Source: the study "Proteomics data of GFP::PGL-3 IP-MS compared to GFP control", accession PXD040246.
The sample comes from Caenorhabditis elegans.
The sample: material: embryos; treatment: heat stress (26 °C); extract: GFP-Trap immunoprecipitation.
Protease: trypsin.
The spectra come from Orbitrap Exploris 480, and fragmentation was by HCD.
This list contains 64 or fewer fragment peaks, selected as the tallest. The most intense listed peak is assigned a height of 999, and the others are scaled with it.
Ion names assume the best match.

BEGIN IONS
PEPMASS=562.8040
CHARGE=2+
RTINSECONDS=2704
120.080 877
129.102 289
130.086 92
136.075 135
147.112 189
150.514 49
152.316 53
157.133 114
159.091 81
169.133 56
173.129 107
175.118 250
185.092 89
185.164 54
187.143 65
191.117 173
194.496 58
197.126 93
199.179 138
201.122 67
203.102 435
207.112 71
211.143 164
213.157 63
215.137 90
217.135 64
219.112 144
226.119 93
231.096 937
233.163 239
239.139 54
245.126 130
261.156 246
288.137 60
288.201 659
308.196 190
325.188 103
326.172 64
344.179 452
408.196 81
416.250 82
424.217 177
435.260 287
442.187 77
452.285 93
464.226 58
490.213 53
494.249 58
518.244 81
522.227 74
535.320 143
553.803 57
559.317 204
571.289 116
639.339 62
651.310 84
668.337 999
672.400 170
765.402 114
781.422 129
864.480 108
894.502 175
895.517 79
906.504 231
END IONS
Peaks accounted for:
m/z 147.112: y1
m/z 261.156: y2
m/z 424.217: y3
m/z 571.289: y4
m/z 668.337: y5
m/z 781.422: y6
m/z 894.502: y7
m/z 231.096: b2
m/z 344.179: b3
m/z 129.102: y1-H2O
m/z 130.086: y1-NH3
m/z 651.310: y5-NH3
m/z 326.172: b3-H2O
m/z 203.102: a2
m/z 211.143: int IP
m/z 245.126: int PF
m/z 120.080: imm(F)
m/z 136.075: imm(Y)
ID: TELIPFYNK (confidence 0.99)
Modifications: none
Molecular formula: C54H81N11O15
Calculated monoisotopic mass: 1123.5914 Da
Precursor error: +1.9 ppm
Matched intensity: 51%
Protein's organism: Caenorhabditis elegans
Neutral mass: 1123.593 Da
Order taken from the database: T1-E2